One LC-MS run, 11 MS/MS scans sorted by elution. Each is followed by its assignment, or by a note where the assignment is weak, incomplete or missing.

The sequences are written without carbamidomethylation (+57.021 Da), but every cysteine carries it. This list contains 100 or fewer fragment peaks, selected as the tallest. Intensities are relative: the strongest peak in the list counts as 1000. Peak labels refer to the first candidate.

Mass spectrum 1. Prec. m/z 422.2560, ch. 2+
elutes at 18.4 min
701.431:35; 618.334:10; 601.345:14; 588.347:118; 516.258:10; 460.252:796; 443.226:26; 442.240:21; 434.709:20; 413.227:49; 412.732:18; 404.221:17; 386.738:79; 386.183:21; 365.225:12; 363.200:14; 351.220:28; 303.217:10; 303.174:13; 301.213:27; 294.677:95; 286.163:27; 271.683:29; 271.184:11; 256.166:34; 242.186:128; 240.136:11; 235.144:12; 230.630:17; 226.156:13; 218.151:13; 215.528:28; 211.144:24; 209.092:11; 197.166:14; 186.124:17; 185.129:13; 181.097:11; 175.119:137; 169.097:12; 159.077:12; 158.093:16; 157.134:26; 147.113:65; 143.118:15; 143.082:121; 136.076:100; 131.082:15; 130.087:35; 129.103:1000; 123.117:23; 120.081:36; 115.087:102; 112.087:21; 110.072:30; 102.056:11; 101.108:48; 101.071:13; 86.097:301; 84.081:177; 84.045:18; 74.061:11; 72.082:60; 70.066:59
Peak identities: P immonium = 70.066 | T immonium = 74.061 | K-17 immonium = 84.081 | L/I immonium = 86.097 | K immonium = 101.108 | R-17 immonium = 112.087 | a(2) = 115.087 | b(2) = 143.082 | internal AL-28 = 157.134 | y(1)-17 = 158.093 | y(1) = 175.119 | internal AL = 185.129 | internal KP = 226.156 | y(4)(2+) = 230.630 | internal LK = 242.186 | b(3) = 256.166 | y(5)-17(2+) = 286.163 | y(5)(2+) = 294.677 | y(6)(2+) = 351.220 | y(3) = 363.200 | y(7)(2+) = 386.738 | y(4)-18 = 442.240 | y(4)-17 = 443.226 | y(4) = 460.252 | y(5) = 588.347 | y(6) = 701.431
Top hit: AALKPSTR
P(correct): 99%
Runners-up: nothing close

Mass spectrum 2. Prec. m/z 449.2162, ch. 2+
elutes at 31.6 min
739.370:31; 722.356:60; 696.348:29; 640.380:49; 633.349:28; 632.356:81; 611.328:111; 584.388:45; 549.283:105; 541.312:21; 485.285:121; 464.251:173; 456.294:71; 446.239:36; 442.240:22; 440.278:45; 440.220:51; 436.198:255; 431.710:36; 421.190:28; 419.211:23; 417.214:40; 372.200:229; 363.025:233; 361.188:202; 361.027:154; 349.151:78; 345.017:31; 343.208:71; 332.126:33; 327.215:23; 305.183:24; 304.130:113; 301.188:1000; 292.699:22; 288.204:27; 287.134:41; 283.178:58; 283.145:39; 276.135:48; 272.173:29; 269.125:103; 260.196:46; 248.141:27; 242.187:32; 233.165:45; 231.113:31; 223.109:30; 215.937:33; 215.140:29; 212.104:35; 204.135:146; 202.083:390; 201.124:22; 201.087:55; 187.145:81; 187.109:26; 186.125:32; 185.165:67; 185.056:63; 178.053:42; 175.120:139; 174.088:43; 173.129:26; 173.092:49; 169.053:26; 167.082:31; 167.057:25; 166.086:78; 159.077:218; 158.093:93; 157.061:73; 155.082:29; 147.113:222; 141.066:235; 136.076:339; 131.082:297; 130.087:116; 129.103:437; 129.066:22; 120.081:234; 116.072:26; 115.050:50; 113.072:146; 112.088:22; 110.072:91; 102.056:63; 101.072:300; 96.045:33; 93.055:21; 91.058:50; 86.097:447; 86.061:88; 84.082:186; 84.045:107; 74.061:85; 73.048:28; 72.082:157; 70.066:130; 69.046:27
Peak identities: L/I immonium = 86.097 | R-17 immonium = 112.088 | F immonium = 120.081 | y(1)-17 = 158.093 | a(2) = 174.088 | y(1) = 175.120 | b(2)-17 = 185.056 | b(2) = 202.083 | b(3)-17 = 332.126 | b(3) = 349.151 | y(4)-64 = 372.200 | y(4) = 436.198 | y(5)-64 = 485.285 | y(5) = 549.283 | y(6)-64 = 632.356 | y(6) = 696.348
Top hit: SNFLGGM(ox)R
P(correct): 95%
Runners-up: nothing close

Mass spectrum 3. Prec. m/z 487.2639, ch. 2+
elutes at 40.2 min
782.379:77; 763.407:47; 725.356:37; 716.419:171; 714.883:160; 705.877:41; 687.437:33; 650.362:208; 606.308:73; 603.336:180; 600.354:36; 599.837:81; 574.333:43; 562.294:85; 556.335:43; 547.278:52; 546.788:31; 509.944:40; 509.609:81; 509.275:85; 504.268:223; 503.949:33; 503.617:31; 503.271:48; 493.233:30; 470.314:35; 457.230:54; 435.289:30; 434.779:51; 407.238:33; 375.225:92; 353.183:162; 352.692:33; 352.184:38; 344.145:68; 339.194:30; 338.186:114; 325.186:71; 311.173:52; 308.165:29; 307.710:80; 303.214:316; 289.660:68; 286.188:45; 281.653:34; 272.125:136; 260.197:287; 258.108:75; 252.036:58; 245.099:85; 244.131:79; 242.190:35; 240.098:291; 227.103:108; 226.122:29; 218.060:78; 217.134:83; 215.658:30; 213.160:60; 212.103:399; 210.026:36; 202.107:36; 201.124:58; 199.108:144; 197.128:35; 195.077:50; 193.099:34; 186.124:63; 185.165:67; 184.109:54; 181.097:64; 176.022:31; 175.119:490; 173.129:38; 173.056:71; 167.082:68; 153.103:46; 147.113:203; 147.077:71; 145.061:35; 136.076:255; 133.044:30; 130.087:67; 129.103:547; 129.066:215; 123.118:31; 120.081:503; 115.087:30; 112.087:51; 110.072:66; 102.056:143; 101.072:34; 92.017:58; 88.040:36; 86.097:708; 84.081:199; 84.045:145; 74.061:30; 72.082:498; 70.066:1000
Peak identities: V immonium = 72.082 | E-18 immonium = 84.045 | K-17 immonium = 84.081 | L/I immonium = 86.097 | D immonium = 88.040 | Q immonium = 101.072 | a(1) = 102.056 | y(1)-18 = 129.103 | y(1)-17 = 130.087 | y(1) = 147.113 | b(2)-18 = 240.098 | b(2) = 258.108 | y(2) = 260.197 | internal VED = 344.145 | b(3)-18 = 353.183 | y(3) = 375.225 | internal LVED = 457.230 | y(4) = 504.268 | y(5) = 603.336 | y(6) = 716.419
Top hit: EQLVEDIK
P(correct): 99%
Runners-up: nothing close
Apparently also in the isolation window: FKGCLPM(ox)PNVGYGSDKR (4+, m/z 486.24): y(1) = 175.119 | y(2) = 303.214 | y(5) = 562.294 | b(5) = 606.308 | y(6) = 725.356 | y(7) = 782.379

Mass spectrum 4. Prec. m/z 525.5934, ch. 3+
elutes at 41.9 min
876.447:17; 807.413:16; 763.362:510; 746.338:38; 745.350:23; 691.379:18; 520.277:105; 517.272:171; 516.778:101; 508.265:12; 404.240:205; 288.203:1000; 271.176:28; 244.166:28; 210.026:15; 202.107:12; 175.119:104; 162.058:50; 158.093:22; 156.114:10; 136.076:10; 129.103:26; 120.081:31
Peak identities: F immonium = 120.081 | y(1)-18 = 129.103
Top hit: QM(ox)ANFILQEAHEK
P(correct): 60%
Runners-up: nothing close

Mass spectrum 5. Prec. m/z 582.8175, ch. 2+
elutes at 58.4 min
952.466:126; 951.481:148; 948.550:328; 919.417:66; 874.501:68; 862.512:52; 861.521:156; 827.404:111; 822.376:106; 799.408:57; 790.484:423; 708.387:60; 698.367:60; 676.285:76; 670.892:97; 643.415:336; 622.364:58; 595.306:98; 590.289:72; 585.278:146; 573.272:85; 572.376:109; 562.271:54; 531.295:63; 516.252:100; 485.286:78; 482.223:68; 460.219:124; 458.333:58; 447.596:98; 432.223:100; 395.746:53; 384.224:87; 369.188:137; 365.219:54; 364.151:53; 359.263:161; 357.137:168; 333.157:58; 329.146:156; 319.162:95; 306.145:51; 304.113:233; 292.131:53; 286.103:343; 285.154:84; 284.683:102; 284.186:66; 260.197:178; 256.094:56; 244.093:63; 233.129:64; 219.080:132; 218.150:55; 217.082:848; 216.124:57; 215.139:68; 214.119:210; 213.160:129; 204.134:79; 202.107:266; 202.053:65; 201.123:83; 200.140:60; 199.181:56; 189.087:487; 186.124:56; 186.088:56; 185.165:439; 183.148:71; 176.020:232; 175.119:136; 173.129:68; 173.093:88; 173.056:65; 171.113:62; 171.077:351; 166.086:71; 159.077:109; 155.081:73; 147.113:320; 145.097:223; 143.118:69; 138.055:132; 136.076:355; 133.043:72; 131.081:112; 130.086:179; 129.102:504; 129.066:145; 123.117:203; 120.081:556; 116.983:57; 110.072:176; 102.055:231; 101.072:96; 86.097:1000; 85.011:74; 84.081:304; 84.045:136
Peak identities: K-17 immonium = 84.081 | L/I immonium = 86.097 | F immonium = 120.081 | y(1)-18 = 129.102 | y(1)-17 = 130.086 | y(1) = 147.113 | a(2) = 189.087 | b(2) = 217.082 | y(2) = 260.197 | internal ANV = 285.154 | b(3)-18 = 286.103 | b(3) = 304.113 | internal SAF = 306.145 | internal FAN = 333.157 | b(4)-18 = 357.137 | y(3) = 359.263 | internal ANVV = 384.224 | y(7)(2+) = 395.746 | internal FANV = 432.223 | y(4) = 458.333 | y(5) = 572.376 | y(6) = 643.415 | y(7) = 790.484 | y(8) = 861.521 | y(9) = 948.550
Top hit: TDSAFANVVLK
P(correct): 99%
Runners-up: nothing close

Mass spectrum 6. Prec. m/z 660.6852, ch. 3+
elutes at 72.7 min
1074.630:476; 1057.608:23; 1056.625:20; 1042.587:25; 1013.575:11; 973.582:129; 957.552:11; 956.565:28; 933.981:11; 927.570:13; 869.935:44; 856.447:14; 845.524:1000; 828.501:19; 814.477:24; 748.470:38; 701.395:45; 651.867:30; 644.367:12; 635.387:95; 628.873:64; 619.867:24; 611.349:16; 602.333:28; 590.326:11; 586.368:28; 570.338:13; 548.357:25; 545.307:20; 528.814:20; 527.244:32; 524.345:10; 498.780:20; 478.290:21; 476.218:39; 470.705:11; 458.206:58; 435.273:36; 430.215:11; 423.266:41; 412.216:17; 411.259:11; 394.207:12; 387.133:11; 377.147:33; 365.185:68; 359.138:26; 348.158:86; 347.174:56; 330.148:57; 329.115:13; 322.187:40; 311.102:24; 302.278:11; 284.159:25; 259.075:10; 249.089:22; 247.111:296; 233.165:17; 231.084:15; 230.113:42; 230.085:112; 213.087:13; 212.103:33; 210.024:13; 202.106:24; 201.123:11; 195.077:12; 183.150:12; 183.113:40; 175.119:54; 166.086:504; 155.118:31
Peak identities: y(1) = 175.119 | b(9)(2+) = 527.244 | y(5) = 586.368 | y(10)(2+) = 590.326 | y(6) = 701.395 | y(7) = 814.477 | y(15)(2+) = 869.935 | y(8) = 927.570 | y(16)(2+) = 933.981 | y(9) = 1042.587
Top hit: LKDDEVTHDLIDALVQR
P(correct): 90%
Runners-up: nothing close
Apparently also in the isolation window: VM(ox)TQPISLIFR (2+, m/z 660.87): b(2) = 247.111 | y(2) = 322.187 | b(3) = 348.158 | y(3) = 435.273 | b(4) = 476.218 | y(4) = 548.357 | y(5) = 635.387 | y(6) = 748.470 | y(7) = 845.524 | y(8) = 973.582 | y(9) = 1074.630

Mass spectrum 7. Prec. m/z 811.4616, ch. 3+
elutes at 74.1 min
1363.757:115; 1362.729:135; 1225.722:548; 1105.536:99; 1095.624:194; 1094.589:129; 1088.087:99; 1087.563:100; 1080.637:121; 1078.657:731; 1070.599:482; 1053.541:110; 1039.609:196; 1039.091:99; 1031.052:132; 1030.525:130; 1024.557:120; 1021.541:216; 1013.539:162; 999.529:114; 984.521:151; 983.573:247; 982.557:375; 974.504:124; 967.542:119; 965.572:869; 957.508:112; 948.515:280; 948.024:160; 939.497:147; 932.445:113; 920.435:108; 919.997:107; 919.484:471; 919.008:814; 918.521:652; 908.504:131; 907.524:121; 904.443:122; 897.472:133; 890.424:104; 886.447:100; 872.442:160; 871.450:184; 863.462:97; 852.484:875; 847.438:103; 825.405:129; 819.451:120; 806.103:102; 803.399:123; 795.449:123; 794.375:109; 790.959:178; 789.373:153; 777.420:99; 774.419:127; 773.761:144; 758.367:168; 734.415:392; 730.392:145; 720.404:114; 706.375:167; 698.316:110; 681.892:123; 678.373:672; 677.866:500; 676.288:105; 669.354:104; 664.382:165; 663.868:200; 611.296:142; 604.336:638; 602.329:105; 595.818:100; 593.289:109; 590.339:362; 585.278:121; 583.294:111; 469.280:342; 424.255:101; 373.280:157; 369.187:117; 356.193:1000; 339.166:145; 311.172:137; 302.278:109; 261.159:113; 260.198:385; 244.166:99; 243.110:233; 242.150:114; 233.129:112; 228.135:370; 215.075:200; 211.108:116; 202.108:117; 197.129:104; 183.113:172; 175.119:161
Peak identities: internal PV = 197.129 | b(2)-17 = 211.108 | b(2) = 228.135 | internal QL = 242.150 | internal NQ = 243.110 | y(2) = 260.198 | internal FI = 261.159 | internal PVN = 311.172 | b(3)-17 = 339.166 | b(3) = 356.193 | y(3) = 373.280 | b(4) = 469.280 | b(10)-17(2+) = 595.818 | b(10)(2+) = 604.336 | internal PVNYH = 611.296 | b(11)-17(2+) = 669.354 | b(11)(2+) = 677.866 | b(11)(2+) iso1 = 678.373 | y(12)(2+) = 681.892 | b(12)(2+) = 734.415 | internal PVNYHF = 758.367 | b(13)(2+) = 790.959 | y(7) = 795.449 | b(14)(2+) = 819.451 | y(8) = 852.484 | b(16)-18(2+) = 897.472 | b(8) = 907.524 | y(16)(2+) = 918.521 | b(17)-18(2+) = 948.024 | b(17)-17(2+) = 948.515 | y(9) = 965.572 | y(17)(2+) = 982.557 | b(18)-18(2+) = 1021.541 | y(18)(2+) = 1039.091 | b(9) = 1070.599 | y(10) = 1078.657 | y(11) = 1225.722
Top hit: LNQLKPVNYHFIIGSSTFLLK
P(correct): 99%
Runners-up: nothing close

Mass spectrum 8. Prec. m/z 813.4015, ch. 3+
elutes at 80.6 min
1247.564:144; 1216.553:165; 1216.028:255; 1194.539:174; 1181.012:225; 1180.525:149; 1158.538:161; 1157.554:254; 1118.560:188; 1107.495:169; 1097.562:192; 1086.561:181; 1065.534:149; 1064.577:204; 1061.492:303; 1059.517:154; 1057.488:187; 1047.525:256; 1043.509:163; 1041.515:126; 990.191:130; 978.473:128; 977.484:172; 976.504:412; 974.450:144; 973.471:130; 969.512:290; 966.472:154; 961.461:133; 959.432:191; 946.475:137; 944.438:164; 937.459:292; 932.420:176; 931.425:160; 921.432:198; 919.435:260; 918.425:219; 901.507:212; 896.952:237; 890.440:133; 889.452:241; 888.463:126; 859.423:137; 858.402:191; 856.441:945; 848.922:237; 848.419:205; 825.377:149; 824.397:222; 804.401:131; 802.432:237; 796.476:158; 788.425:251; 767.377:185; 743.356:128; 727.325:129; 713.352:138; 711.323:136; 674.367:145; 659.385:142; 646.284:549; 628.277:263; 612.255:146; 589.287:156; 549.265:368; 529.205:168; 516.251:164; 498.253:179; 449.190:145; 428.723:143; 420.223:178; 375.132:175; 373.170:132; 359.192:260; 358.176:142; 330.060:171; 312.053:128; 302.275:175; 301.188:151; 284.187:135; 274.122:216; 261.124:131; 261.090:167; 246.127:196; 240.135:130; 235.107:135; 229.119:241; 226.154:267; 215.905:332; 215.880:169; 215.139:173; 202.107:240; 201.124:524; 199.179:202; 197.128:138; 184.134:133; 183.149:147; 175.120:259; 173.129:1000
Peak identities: y(3)(2+) = 173.129 | a(2) = 201.124 | b(2) = 229.119 | y(6) = 674.367 | y(8) = 802.432 | y(16)(2+) = 804.401 | y(18)-18(2+) = 888.463 | y(9) = 889.452 | b(10) = 944.438 | y(10) = 976.504 | y(19)(2+) = 977.484 | y(21)(2+) = 1041.515 | b(11) = 1043.509 | y(11) = 1047.525 | y(22)-17(2+) = 1061.492 | y(12) = 1118.560 | b(12) = 1157.554
Top hit: DLAGAGCSVIVNYAASSGAAEEVVK
P(correct): 99%
Runners-up: nothing close

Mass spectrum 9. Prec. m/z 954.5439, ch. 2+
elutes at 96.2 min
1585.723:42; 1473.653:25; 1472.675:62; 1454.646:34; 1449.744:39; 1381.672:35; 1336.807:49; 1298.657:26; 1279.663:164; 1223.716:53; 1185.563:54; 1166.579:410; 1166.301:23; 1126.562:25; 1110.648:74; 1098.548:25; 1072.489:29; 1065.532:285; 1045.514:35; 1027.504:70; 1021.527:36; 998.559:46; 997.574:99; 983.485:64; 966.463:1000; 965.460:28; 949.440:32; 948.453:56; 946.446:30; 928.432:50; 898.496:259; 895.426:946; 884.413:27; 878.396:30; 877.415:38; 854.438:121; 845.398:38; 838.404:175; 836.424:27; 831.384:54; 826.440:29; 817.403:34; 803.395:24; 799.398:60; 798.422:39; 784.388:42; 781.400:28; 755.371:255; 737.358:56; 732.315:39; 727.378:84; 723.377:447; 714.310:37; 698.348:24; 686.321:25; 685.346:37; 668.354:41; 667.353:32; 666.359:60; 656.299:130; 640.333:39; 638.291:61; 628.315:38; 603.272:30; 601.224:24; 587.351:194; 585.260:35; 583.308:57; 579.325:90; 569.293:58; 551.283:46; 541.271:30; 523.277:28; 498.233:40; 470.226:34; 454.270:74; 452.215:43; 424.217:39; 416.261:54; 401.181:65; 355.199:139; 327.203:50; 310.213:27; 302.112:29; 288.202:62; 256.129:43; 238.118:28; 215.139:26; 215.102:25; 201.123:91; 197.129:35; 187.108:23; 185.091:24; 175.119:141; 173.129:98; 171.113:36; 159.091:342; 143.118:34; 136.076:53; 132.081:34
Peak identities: y(1) = 175.119 | y(5) = 587.351 | b(7)-18 = 667.353 | b(7) = 685.346 | b(8)-17 = 781.400 | b(8) = 798.422 | y(8) = 898.496 | y(9) = 997.574 | y(10) = 1110.648 | y(11) = 1223.716 | y(12) = 1336.807
Top hit: GDVNSVLLLVPVDPITTR
P(correct): 90%
Runners-up: nothing close
Apparently also in the isolation window: VDWPSAVVEGGSSGSGLLTVAGDGSYQLR (3+, m/z 955.47): b(2) = 215.102 | y(2) = 288.202 | b(3) = 401.181 | y(3) = 416.261 | b(4) = 498.233 | y(4) = 579.325 | b(6) = 656.299 | y(5) = 666.359 | y(6) = 723.377 | b(7) = 755.371 | y(7) = 838.404 | b(8) = 854.438 | y(8) = 895.426 | y(9) = 966.463 | b(9) = 983.485 | y(10) = 1065.532 | y(11) = 1166.579 | y(12) = 1279.663

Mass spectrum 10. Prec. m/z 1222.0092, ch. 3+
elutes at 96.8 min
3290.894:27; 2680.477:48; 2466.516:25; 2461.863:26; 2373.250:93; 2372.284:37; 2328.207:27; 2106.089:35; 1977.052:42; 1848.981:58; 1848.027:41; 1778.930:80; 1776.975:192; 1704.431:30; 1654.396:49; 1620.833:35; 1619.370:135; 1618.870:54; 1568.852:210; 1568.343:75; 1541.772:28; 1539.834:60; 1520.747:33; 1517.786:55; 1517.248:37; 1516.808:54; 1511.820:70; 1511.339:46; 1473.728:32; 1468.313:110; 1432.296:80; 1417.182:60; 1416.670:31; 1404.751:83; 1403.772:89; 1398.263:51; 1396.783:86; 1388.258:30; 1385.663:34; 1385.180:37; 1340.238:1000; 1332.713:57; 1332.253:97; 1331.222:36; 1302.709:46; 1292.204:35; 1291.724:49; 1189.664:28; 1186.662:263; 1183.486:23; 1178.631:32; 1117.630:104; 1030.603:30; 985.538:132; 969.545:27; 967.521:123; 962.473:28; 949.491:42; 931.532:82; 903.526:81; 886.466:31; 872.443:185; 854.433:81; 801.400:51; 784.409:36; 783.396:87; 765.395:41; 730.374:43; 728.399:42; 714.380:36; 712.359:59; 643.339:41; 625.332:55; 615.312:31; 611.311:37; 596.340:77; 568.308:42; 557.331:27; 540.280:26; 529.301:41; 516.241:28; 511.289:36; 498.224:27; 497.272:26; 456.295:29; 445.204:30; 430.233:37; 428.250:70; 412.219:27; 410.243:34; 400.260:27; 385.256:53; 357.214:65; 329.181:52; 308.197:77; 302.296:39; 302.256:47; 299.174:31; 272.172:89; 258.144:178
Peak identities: b(3) = 258.144 | y(2) = 272.172 | internal LPP = 308.197 | internal KEA = 329.181 | b(4) = 357.214 | y(3) = 385.256 | b(5)-18 = 410.243 | b(5) = 428.250 | y(4) = 456.295 | b(6)-18 = 511.289 | b(6) = 529.301 | y(5) = 557.331 | b(7)-18 = 568.308 | internal PGLKEA = 596.340 | b(8)-18 = 625.332 | b(8) = 643.339 | b(9)-18 = 712.359 | b(9) = 730.374 | b(10)-18 = 783.396 | b(10) = 801.400 | b(11)-18 = 854.433 | b(11) = 872.443 | y(8) = 931.532 | b(12)-18 = 967.521 | b(12) = 985.538 | y(9) = 1030.603 | y(10) = 1117.630 | y(22)(2+) = 1186.662 | y(24)(2+) = 1291.724 | y(12) = 1302.709 | y(25)-18(2+) = 1331.222 | y(25)(2+) = 1340.238 | y(26)-17(2+) = 1388.258 | y(26)(2+) = 1396.783 | y(13) = 1403.772 | y(27)(2+) = 1432.296 | y(29)(2+) = 1511.339 | y(30)(2+) = 1539.834 | y(31)(2+) = 1568.343 | y(31)(2+) iso1 = 1568.852 | y(32)(2+) = 1618.870 | y(32)(2+) iso1 = 1619.370 | y(33)(2+) = 1654.396 | y(16) = 1776.975 | y(17) = 1848.027 | y(18) = 1977.052 | y(22) = 2372.284
Top hit: SAVVATGGSAALPPIPGLKEAPYLTNASVFNLTALPR
P(correct): 99%
Runners-up: nothing close

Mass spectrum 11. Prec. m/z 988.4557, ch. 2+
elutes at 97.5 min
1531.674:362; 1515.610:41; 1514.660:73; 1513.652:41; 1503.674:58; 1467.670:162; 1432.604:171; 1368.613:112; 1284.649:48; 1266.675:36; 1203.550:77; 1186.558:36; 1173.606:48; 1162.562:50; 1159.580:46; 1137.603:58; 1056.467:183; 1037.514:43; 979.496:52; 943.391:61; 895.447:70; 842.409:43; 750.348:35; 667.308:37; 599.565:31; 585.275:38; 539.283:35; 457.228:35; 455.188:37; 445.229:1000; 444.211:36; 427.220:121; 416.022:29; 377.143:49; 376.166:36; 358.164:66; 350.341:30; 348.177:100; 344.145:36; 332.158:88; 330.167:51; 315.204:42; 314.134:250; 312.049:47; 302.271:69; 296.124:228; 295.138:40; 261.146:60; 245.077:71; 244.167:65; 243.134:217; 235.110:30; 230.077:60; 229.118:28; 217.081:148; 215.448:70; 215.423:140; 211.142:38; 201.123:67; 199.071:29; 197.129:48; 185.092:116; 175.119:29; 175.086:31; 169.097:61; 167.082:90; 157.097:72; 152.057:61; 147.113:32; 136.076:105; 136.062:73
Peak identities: internal PS-28 = 157.097 | internal PS-18 = 167.082 | internal PS = 185.092 | internal VP = 197.129 | internal SE-18 = 199.071 | internal SE = 217.081 | internal ND = 230.077 | y(2)-18 = 243.134 | internal ED = 245.077 | y(2) = 261.146 | internal PSE-18 = 296.124 | internal PSE = 314.134 | y(3)-18 = 330.167 | y(3) = 348.177 | internal FND = 377.143 | y(4)-18 = 427.220 | y(4) = 445.229 | b(5) = 667.308 | b(6)-64 = 750.348 | b(7) = 943.391 | b(8) = 1056.467 | y(10) = 1162.562 | b(9) = 1203.550 | b(11)-64 = 1368.613 | b(11) = 1432.604 | b(12)-64 = 1467.670 | a(12) = 1503.674 | b(12)-18 = 1513.652 | b(12)-17 = 1514.660 | b(12) = 1531.674
Top hit: KFEDFM(ox)ELFNDVPSEL
P(correct): 99%
Runners-up: nothing close

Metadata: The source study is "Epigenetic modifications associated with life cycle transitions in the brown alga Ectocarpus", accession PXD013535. organism=Ectocarpus siliculosus. Sample conditions: strain: Ec32; material: histones from isolated nuclei; extract: acid-extracted histones, SDS-PAGE gel band, protease digest. The proteins had been digested by trypsin. MS instrument: Q Exactive HF-X | fragmentation: HCD.